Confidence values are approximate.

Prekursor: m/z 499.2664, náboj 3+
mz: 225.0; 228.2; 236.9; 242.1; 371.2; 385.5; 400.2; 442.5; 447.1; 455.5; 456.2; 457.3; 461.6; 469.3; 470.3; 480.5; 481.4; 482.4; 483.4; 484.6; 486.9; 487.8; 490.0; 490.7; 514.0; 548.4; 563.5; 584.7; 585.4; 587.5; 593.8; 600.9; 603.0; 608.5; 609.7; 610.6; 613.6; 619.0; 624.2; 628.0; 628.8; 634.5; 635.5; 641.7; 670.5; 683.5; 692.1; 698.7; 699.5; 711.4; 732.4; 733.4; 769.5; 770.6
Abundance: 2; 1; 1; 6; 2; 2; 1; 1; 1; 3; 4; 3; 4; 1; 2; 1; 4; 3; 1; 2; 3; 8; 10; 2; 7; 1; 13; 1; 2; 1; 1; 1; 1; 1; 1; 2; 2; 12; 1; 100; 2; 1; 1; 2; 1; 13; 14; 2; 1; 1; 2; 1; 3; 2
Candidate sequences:
1. IQEVLNTLEHSGR, probability 0.99
PTMs: none
Elemental formula: C63H106N20O22
Matched intensity: 60%
Cleavages seen: 4 of 12
Residues the ladder does not order: L5-R13
Peak labels:
ion	m/z
b2-NH3	225.0
b2	242.1
b3	371.2
b4	470.3
y9++	514.0
y10++	563.5
y11-H2O++	619.0
y11++	628.0
y12++	692.1

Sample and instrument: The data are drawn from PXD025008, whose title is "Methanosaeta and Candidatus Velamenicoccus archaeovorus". The sample: run type: fraction series; organism: Methanosaeta and Candidatus Velamenicoccus archaeovorus (enrichment culture); material: cells; medium: methanogenic medium with limonene as carbon source; fraction: gel slice 10. Peptides were produced with trypsin as the protease. Instrument used: LTQ Orbitrap Velos. Fragmentation used: CID. Expect fragment mass errors of up to 0.5 m/z.